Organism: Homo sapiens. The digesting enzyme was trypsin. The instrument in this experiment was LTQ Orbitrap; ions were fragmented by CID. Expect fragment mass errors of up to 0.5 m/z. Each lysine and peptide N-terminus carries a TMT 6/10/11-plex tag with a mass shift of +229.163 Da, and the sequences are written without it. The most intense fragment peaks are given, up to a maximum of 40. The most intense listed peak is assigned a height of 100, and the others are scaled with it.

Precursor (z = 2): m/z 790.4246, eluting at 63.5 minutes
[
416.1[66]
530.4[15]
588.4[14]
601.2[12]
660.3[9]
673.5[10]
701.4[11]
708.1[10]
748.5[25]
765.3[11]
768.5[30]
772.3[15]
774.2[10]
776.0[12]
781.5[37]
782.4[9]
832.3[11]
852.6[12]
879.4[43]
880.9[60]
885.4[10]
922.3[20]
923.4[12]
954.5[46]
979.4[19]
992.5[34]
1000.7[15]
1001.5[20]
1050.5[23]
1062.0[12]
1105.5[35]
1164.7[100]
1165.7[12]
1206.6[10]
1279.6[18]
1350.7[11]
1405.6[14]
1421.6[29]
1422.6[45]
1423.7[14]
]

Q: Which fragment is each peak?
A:
| m/z | ion |
|---|---|
| 588.4 | y5+ |
| 701.4 | y6+ +L |
| 832.3 | y7+ +M |
| 979.4 | y8+ +F |
| 1050.5 | y9+ +A |
| 1164.7 | y10+ +N |
| 1279.6 | y11+ +D |
| 416.1 | b2+ +AD |
| 530.4 | b3+ +N |
| 601.2 | b4+ +A |
| 748.5 | b5+ +F |
| 879.4 | b6+ +M |
| 992.5 | b7+ +L |
| 1105.5 | b8+ +L |
| 1206.6 | b9+ +T |
| 1405.6 | b11+ +QA |
| 781.5 | precursor-H2O++ |
| 1165.7 | y10+ isotope |

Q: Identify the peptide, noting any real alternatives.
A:
- ADNAFMLLTQAR (confidence 99%)

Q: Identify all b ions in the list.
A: b2, b3, b4, b5, b6, b7, b8, b9 and b11.

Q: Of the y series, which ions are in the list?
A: y5, y6, y7, y8, y9, y10 and y11.

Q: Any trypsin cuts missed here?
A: It has none.

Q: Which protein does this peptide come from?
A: BTB/POZ domain-containing protein 1 (BTBD1, Q9H0C5), residues 177 to 188 (not unique: other genes encoding it, 1).